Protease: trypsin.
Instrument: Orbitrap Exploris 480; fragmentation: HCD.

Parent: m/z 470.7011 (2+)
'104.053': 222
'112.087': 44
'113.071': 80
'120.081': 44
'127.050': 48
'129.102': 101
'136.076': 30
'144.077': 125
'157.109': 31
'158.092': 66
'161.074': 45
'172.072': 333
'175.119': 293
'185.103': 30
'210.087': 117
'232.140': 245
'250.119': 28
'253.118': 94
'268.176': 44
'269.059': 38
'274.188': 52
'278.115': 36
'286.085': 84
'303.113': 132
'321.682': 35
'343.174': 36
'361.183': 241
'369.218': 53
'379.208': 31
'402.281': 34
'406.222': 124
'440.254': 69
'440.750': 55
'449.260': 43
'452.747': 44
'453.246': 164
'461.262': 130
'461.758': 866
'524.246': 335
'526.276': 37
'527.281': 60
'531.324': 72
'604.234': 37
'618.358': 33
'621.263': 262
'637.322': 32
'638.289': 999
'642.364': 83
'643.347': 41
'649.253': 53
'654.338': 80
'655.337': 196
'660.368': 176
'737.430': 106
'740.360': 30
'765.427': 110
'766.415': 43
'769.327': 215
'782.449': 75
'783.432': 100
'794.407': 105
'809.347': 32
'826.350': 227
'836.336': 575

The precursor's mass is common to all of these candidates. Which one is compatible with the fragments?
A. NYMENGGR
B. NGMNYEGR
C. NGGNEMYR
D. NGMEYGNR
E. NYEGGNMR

B
Number of matched b and y ions: 4 for A, 9 for B, 4 for C, 6 for D and 3 for E.

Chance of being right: 0.99
Matched peaks:
| m/z | ion |
|---|---|
| 175.119 | y1 |
| 232.140 | y2 |
| 361.183 | y3 |
| 524.246 | y4 |
| 638.289 | y5 |
| 769.327 | y6 |
| 826.350 | y7 |
| 172.072 | b2 |
| 303.113 | b3 |
| 157.109 | y1-H2O |
| 158.092 | y1-NH3 |
| 343.174 | y3-H2O |
| 621.263 | y5-NH3 |
| 286.085 | b3-NH3 |
| 144.077 | a2 |
| 250.119 | int(NY-CO) |
| 278.115 | int(NY) |
| 104.053 | imm(M) |
| 112.087 | imm(R-NH3) |
| 136.076 | imm(Y) |